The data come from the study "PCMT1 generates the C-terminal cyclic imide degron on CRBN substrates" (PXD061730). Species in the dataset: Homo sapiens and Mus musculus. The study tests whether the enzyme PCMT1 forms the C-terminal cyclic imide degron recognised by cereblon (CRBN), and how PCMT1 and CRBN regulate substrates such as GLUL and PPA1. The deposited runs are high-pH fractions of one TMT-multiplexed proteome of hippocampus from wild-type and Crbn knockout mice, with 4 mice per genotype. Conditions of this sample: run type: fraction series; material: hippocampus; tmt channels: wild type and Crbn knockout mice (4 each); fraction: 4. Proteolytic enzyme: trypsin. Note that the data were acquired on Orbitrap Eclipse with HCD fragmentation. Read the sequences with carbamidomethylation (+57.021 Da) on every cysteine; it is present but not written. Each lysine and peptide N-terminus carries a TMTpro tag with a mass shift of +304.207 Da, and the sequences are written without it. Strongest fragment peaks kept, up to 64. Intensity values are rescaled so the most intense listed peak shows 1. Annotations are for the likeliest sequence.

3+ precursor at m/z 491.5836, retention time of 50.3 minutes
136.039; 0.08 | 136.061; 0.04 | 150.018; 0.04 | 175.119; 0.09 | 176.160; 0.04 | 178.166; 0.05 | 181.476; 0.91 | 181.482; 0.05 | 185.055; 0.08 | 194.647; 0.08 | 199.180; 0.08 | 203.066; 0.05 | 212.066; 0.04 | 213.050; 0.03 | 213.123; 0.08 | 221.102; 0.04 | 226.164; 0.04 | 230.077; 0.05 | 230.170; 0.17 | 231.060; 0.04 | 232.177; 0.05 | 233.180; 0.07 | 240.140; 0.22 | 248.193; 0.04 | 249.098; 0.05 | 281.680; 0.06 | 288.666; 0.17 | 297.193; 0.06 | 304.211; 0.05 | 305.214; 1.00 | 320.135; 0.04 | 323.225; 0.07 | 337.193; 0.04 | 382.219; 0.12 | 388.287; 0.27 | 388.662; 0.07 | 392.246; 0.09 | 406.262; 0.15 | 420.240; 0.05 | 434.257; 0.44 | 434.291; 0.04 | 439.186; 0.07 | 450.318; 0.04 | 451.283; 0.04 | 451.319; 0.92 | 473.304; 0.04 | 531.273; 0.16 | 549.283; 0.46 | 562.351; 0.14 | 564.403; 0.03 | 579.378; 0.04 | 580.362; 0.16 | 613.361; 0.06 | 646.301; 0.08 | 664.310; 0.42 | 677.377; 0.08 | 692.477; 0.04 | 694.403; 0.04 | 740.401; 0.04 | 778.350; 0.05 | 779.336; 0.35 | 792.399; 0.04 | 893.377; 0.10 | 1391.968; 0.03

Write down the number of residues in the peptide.
7 residues.

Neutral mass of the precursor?
1471.729 Da, which is the difference m/z − 1.00728 multiplied by 3.

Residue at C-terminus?
K, lysine.

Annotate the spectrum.
y1 451.319, y1++ 226.164, y2 580.362, y3 694.403, b1 434.257, b2 549.283, b3 664.310, b4 779.336, b5 893.377, y1-NH3 434.291, y2-H2O 562.351, y2-H2O++ 281.680, y3-NH3 677.377, y4-NH3 792.399, b2-H2O 531.273, b3-H2O 646.301, a1 406.262, internal DD-CO 203.066, internal DN 230.077, internal DD 231.060, intact tag 305.214

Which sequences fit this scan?
  EDDDNEK - 0.99

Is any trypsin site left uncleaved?
Zero missed sites.

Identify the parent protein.
Protein CDV3 (Cdv3, Q4VAA2, Mus musculus), residues 134 to 140.

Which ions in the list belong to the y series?
y1, y2 and y3.